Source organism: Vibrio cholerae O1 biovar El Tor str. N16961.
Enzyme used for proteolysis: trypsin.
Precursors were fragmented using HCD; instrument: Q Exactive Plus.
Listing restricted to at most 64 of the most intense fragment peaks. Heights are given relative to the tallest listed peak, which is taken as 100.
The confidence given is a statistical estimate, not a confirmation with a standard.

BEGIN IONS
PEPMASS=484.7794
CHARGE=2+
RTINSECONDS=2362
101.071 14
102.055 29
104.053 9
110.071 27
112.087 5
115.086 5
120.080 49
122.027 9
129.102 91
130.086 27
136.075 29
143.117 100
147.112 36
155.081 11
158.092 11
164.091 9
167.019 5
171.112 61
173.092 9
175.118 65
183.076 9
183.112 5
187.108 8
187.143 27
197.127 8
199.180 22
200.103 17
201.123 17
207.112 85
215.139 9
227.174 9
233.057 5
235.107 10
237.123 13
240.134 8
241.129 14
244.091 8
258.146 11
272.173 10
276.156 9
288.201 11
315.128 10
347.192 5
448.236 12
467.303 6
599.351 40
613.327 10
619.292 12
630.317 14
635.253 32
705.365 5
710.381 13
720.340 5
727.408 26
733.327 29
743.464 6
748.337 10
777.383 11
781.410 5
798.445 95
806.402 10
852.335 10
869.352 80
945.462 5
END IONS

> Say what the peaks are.
- y1, 175.118
- y2, 288.201
- y5, 599.351
- y6, 727.408
- y7, 798.445
- b2, 171.112
- y1-NH3, 158.092
- y6-NH3, 710.381
- y7-NH3, 781.410
- a2, 143.117
- int AQD, 315.128
- immonium Q, 101.071
- immonium R-NH3, 112.087

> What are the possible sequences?
AVAQDPVLR
P(correct): 99%